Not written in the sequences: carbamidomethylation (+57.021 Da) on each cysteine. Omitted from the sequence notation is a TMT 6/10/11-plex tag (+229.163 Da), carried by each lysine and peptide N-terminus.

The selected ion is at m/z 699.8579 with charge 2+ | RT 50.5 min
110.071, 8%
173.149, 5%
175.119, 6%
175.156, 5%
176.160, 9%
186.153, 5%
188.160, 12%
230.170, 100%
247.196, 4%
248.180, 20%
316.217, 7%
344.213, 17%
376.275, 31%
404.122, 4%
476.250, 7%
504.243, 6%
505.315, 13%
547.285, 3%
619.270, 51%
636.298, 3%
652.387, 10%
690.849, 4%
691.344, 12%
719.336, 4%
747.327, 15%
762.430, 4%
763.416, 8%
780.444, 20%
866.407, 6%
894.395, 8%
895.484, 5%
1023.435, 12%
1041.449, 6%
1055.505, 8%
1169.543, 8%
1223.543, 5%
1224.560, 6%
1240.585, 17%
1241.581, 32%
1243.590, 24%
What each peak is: 376.28: y1; 505.32: y2; 652.39: y3; 780.44: y4; 1055.51: y6; 344.21: b1; 504.24: b2; 619.27: b3; 747.33: b4; 894.40: b5; 1023.44: b6; 762.43: y4-H2O; 763.42: y4-NH3; 316.22: a1; 476.25: a2; 719.34: a4; 866.41: a5; 690.85: parent-H2O++; 691.34: parent-NH3++; 404.12: internal-CDQ; 230.17: cleaved tag
Plausible peptides:
#1 NCDQFEK: confident
Modifications: only the fixed ones
Elemental formula: C54[13C]8H97N13[15N]2O19S
Calculated mass: 1397.7015 Da
Intensity explained: 65%
Bond coverage: 6 of 6
Species: Bos taurus
Precursor neutral mass: 1397.701 Da

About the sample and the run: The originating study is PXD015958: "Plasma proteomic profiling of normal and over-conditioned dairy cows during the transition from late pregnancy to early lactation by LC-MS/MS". Organism: Bos taurus. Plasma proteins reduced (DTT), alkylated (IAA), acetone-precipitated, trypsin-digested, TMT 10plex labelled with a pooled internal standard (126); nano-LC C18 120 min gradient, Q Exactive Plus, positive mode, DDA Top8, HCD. Conditions of this sample: strain: Holstein; material: blood plasma. For digestion, trypsin was used. Instrument = Q Exactive Plus.